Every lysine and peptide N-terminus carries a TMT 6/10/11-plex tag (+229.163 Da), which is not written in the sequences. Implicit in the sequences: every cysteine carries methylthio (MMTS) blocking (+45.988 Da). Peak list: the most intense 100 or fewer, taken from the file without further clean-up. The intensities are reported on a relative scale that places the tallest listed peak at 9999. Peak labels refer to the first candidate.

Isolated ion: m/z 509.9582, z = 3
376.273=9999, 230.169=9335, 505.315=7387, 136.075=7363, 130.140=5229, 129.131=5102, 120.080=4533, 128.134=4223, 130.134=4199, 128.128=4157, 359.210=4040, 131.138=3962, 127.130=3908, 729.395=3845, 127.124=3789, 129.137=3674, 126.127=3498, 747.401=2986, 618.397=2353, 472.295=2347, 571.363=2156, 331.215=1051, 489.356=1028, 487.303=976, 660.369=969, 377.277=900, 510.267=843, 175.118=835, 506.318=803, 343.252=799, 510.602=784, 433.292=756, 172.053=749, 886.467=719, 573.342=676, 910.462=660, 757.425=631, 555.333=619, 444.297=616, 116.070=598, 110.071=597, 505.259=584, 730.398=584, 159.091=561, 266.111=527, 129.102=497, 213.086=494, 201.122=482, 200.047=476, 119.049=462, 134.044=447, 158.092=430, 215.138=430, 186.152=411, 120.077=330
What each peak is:
376.27 y1+
505.32 y2+
618.40 y3+
359.21 b1+
472.30 b2+
573.34 b3+
660.37 b4+
747.40 b5+
910.46 b6+
487.30 y2-H2O+
555.33 b3-H2O+
729.40 b5-H2O+
331.22 a1+
444.30 a2+
215.14 int. IT
136.08 imm. Y
230.17 intact tag
126.13 reporter
127.12 reporter
127.13 reporter
128.13 reporter
128.13 reporter
129.13 reporter
129.14 reporter
130.13 reporter
130.14 reporter
131.14 reporter
377.28 y1+ iso1
506.32 y2+ iso1
730.40 b5-H2O+ iso1
Match: EITSSYLEK
Probability correct: 99%
Mods: only the fixed ones | Calculated monoisotopic mass: 1526.8598 Da | Intensity explained: 83% | Taxon: Rattus norvegicus | Precursor neutral mass: 1526.853 Da | Residues the ladder does not order: none

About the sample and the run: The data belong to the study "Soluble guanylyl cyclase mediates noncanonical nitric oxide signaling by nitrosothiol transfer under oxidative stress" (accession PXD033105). The study covers Mus musculus and Rattus norvegicus. Protein cleavage by trypsin. Instrument: Q Exactive HF.